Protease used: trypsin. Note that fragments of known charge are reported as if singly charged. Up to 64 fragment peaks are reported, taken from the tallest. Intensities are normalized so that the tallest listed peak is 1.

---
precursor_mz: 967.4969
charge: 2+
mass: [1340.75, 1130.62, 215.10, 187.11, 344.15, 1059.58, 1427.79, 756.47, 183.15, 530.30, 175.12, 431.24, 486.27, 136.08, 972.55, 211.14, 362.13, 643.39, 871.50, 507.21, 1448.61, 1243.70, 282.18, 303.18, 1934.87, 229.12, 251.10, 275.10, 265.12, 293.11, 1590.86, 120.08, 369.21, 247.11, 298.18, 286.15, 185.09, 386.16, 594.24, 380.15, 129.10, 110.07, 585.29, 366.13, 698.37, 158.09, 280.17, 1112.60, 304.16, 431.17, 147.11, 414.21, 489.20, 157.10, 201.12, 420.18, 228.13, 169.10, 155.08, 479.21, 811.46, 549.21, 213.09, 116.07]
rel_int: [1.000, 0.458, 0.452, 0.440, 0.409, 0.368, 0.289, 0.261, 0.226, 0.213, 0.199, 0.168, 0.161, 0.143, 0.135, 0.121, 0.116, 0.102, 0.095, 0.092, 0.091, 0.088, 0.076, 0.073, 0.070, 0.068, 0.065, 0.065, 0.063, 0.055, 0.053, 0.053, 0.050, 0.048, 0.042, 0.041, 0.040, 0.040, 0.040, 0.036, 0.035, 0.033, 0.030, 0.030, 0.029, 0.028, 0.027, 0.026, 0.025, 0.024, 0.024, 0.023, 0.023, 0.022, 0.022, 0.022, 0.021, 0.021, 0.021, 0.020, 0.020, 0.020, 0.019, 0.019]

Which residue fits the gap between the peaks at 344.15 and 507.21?
Delta = 163.06; match: tyrosine (Y) (residue mass 163.06).

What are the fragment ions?
y(1) +R	175.12
y(2) +Q	303.18
y(3) +Q	431.24
y(4) +V	530.30
y(5) +I	643.39
y(6) +L	756.47
y(7) +D	871.50
y(8) +T	972.55
y(9) +S	1059.58
y(10) +A	1130.62
y(11) +I	1243.70
y(12) +P	1340.75
y(13) +S	1427.79
y(14) +Y	1590.86
b(2) +DV	215.10
b(3) +E	344.15
b(4) +Y	507.21
b(5) +S	594.24
y(1)-NH3	158.09
y(2)-NH3	286.15
y(3)-NH3	414.21
y(10)-H2O	1112.60
b(4)-H2O	489.20
a(2)	187.11
a(4)	479.21
int SP-CO	157.10
int PI-CO	183.15
int SP	185.09
int VE-CO	201.12
int PI	211.14
int VQ	228.13
int VE	229.12
int YS	251.10
int EY-CO	265.12
int EY-H2O	275.10
int SPI-H2O	280.17
int PIA	282.18
int EY	293.11
int SPI	298.18
int EYS-H2O	362.13
int SPIA	369.21
int EYS	380.15
int PIASTD	585.29
immonium Y	136.08

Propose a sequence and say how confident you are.
- DVEYSPIASTDLIVQQR | 99%

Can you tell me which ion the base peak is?
That's y(12) at m/z 1340.75, in other words the last 12 residues (PIASTDLIVQQR), charge 1+.

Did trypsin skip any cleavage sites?
No site was missed.

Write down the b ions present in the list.
b2, b3, b4 and b5.